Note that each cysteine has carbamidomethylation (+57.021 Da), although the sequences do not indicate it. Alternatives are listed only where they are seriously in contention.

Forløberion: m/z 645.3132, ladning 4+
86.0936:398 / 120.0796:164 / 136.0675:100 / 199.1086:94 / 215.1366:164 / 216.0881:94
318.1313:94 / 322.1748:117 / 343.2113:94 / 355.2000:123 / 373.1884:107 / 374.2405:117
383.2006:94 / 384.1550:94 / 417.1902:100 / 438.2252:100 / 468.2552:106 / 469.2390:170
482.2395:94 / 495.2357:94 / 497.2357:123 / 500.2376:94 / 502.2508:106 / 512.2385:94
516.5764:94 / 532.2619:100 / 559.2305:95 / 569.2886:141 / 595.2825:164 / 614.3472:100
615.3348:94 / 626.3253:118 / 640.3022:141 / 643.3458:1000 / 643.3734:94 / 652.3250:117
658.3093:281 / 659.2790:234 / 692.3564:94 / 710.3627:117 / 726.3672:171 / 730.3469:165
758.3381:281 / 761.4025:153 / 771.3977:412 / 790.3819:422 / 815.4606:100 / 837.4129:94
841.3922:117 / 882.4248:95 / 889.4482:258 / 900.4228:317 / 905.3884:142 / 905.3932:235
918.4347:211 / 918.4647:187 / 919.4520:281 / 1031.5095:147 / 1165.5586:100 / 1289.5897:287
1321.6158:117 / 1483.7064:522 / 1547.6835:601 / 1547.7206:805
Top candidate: TTDVTGTIELPEGVEM(+15.99)VM(+15.99)PGDNIK
Estimated probability: 0.90
Precursor mass error: +1.8 ppm; Matched intensity: 48%; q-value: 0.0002; From protein: Elongation factor Tu (tufA, P0A6N3); Residues: 335-358
Ions assigned: y6+ = 643.3458, y14+ = 1547.7206, y14-CH4SO+ = 1483.7064, y7+ = 790.3819, b8-H2O+ = 771.3977, immonium L/I = 86.0936, b9-H2O+ = 900.4228, b7-H2O+ = 658.3093, y8+ = 889.4482, b9+ = 918.4347, b10+ = 1031.5095, int. PGDNI = 497.2357, y6-NH3+ = 626.3253, y6++ = 322.1748, y3+ = 374.2405, y12+ = 1321.6158, b4+ = 417.1902, b3+ = 318.1313, int. PGDN = 384.1550, b5-H2O+ = 500.2376, int. PEGVE = 512.2385

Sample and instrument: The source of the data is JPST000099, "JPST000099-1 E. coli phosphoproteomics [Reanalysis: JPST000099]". The specimen is from Escherichia coli. Conditions of this sample: extract: phosphopeptide enrichment. The peptides result from digestion with trypsin. Tandem mass spectra were obtained on TripleTOF 5600.